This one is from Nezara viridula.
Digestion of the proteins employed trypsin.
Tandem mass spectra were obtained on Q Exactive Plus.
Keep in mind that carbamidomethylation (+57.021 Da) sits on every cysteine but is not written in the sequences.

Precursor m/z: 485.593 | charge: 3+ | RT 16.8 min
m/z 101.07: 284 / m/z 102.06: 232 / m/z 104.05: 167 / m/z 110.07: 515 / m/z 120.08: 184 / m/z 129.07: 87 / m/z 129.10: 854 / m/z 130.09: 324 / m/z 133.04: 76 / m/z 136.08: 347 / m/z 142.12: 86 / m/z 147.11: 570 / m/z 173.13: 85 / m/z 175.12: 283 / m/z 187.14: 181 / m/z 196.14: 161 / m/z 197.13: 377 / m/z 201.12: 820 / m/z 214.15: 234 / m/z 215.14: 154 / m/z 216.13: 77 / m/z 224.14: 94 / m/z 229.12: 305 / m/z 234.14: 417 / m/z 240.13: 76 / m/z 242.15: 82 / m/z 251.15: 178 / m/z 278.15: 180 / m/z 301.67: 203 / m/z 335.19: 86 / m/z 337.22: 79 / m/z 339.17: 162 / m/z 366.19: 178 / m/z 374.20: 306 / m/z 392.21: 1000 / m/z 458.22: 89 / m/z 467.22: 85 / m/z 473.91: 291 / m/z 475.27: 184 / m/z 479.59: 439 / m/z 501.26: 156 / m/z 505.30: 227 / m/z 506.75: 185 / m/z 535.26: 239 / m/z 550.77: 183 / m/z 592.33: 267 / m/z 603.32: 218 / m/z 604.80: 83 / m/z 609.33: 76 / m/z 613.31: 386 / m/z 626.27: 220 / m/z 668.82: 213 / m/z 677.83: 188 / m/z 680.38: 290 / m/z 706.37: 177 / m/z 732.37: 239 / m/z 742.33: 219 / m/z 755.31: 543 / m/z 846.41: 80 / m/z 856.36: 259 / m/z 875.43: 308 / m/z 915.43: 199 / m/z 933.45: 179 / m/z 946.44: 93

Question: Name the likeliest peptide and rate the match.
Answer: QLLHQENSIGTSK 99%

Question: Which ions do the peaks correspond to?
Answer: 101.07 (a1) | 102.06 (Imm-E) | 110.07 (Imm-H) | 129.10 (y1-18) | 130.09 (y1-17) | 147.11 (y1) | 173.13 (internal-SI-28) | 201.12 (internal-SI) | 214.15 (a2) | 216.13 (y2-18) | 224.14 (b2-18) | 234.14 (y2) | 242.15 (b2) | 251.15 (internal-LH) | 301.67 (b5-18^2) | 335.19 (y3) | 337.22 (b3-18) | 366.19 (b6-18^2) | 374.20 (y4-18) | 392.21 (y4) | 467.22 (b8-17^2) | 475.27 (b4-17) | 479.59 (precursor-18^3) | 505.30 (y5) | 550.77 (y10^2) | 592.33 (y6) | 603.32 (b5-17) | 706.37 (y7) | 732.37 (b6-17) | 846.41 (b7-17) | 933.45 (b8-17) | 946.44 (y9-17)

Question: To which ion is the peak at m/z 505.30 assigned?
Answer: That peak, m/z 505.30, is y5: the last 5 residues (IGTSK), charge 1+.

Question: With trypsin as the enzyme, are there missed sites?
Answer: Missed cleavages: none.

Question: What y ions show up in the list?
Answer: y1, y2, y3, y4, y5, y6, y7 and y10.

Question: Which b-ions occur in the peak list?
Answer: b2.